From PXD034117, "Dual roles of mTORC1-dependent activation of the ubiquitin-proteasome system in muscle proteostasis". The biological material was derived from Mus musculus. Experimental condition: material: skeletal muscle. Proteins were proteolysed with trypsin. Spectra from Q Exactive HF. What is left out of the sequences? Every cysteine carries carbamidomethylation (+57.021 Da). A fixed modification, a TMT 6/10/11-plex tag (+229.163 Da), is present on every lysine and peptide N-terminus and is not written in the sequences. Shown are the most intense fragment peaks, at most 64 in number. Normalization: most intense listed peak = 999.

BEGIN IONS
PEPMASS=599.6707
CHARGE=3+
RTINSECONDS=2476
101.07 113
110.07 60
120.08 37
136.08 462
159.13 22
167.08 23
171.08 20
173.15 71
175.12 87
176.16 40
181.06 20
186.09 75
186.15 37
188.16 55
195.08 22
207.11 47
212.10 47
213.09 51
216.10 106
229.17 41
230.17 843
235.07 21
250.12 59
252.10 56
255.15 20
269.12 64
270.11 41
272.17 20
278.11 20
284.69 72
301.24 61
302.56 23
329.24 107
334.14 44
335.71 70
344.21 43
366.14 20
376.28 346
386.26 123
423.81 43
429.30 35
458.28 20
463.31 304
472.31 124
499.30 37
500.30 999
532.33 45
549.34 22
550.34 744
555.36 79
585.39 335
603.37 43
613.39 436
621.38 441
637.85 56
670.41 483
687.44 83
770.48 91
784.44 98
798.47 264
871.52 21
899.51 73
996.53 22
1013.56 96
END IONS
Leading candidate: VGNIGQTNYASSK (confidence 99%)
Modifications: only the fixed ones
Formula: C72[13C]8H131N19[15N]2O25
Theoretical neutral mass: 1795.9834 Da
Backbone bonds with an ion: 12 of 12
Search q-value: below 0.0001
Measured neutral mass: 1795.990 Da
Residues the ladder does not order: none
Matched peaks:
ion	m/z
y1	376.28
y2	463.31
y3	550.34
y4	621.38
y5	784.44
b1	329.24
b2	386.26
b3	500.30
b4	613.39
b5	670.41
b6	798.47
b7	899.51
b8	1013.56
y3-18	532.33
y4-18	603.37
b8-17	996.53
a1	301.24
a3	472.31
a4	585.39
a6	770.48
a7	871.52
int(GQ)	186.09
int(TN)	216.10
int(NY-28)	250.12
int(NY)	278.11
imm. Q	101.07
imm. Y	136.08
intact tag	230.17